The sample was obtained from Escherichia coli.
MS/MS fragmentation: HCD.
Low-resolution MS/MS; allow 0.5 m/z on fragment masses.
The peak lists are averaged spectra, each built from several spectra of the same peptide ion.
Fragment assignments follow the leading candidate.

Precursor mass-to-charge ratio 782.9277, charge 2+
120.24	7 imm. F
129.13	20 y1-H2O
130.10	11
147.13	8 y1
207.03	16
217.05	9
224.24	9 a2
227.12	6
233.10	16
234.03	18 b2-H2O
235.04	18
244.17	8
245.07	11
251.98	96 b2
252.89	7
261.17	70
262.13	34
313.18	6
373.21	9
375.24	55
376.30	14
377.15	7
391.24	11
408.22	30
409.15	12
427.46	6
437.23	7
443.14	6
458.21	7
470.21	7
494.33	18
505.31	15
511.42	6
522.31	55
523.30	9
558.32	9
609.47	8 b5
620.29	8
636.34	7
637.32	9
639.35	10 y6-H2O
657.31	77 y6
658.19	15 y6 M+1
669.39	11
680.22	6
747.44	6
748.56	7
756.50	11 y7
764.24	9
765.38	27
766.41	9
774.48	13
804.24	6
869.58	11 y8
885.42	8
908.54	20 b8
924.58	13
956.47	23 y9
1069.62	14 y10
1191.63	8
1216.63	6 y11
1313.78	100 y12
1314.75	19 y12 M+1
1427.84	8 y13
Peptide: HNPFLSLVPEQGVK
P(correct): 0.99
Mods: none
Formula: C72H113N19O20
Monoisotopic mass: 1563.8409 Da
Intensity explained: 43%
Protein: Ribosomal protein uS12 methylthiotransferase RimO (rimO, P0AEI4)
Order taken from the database: P9-V13